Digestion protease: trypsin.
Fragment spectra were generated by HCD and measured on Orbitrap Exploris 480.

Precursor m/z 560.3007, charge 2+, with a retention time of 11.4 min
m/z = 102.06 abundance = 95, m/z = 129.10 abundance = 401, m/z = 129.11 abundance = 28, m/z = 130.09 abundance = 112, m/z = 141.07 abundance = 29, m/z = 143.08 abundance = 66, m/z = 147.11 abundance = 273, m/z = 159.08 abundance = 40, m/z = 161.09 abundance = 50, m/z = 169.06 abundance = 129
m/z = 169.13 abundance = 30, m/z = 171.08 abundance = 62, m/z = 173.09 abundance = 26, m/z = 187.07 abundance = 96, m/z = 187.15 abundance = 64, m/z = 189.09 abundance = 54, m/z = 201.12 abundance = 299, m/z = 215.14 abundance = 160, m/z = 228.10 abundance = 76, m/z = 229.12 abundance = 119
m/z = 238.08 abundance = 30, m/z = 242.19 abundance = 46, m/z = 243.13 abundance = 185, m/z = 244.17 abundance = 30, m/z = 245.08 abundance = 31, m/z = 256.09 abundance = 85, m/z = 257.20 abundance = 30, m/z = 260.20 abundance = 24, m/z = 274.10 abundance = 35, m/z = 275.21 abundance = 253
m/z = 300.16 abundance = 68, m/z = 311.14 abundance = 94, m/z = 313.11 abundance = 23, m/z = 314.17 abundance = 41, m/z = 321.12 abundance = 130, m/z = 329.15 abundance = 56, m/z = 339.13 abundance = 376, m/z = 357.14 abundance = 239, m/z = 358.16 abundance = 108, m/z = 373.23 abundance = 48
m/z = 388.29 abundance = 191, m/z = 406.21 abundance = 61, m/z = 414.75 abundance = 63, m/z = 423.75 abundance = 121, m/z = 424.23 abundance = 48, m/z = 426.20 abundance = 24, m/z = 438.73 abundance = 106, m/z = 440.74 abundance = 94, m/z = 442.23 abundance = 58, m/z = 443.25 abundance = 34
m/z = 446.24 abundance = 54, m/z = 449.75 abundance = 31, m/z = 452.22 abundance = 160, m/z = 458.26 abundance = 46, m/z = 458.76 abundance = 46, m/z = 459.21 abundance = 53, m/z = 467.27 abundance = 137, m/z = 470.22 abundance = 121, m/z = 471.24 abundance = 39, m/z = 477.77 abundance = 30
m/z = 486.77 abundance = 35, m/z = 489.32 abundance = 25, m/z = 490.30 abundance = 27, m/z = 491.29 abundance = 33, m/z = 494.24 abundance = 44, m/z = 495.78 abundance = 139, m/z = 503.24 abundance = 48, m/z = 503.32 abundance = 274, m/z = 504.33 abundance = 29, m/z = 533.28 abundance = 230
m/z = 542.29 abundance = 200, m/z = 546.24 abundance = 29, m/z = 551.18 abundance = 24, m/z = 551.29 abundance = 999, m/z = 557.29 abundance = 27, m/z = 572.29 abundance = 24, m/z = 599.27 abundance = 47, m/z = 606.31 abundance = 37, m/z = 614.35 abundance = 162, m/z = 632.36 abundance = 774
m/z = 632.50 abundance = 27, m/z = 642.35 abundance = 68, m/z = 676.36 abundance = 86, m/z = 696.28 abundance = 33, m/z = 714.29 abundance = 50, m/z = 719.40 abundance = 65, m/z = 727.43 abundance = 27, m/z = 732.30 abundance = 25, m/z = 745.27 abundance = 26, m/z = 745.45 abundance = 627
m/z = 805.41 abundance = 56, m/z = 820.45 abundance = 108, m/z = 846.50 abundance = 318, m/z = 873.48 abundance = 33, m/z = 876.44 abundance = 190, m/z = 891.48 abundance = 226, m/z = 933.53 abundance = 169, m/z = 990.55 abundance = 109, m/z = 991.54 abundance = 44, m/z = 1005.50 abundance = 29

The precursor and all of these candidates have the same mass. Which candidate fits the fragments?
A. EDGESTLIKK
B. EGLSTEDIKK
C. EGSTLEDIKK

C fits best.

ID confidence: 99%
Ion assignments: [(102.06, "a1"), (129.10, "y1-H2O"), (130.09, "y1-NH3"), (147.11, "y1"), (159.08, "a2"), (161.09, "int(ST-CO)"), (169.06, "b2-H2O"), (171.08, "int(ST-H2O)"), (187.07, "b2"), (187.15, "int(TL-CO)"), (189.09, "int(ST)"), (201.12, "int(DI-CO)"), (215.14, "int(TL)"), (229.12, "int(DI)"), (242.19, "int(IK)"), (243.13, "int(LE)"), (245.08, "int(ED)"), (256.09, "b3-H2O"), (257.20, "y2-H2O"), (274.10, "b3"), (275.21, "y2"), (357.14, "b4-H2O"), (358.16, "int(LED)"), (373.23, "y6²⁺"), (388.29, "y3"), (414.75, "y7-H2O²⁺"), (423.75, "y7²⁺"), (458.26, "y8-H2O²⁺"), (458.76, "y8-H2O²⁺ iso1"), (459.21, "int(TLED)"), (467.27, "y8²⁺"), (470.22, "b5-H2O"), (471.24, "int(LEDI)"), (486.77, "y9-H2O²⁺"), (495.78, "y9²⁺"), (503.32, "y4"), (551.29, "parent-H2O²⁺"), (599.27, "b6-H2O"), (614.35, "y5-H2O"), (632.36, "y5"), (714.29, "b7-H2O"), (727.43, "y6-H2O"), (732.30, "b7"), (745.45, "y6"), (846.50, "y7"), (933.53, "y8"), (990.55, "y9")]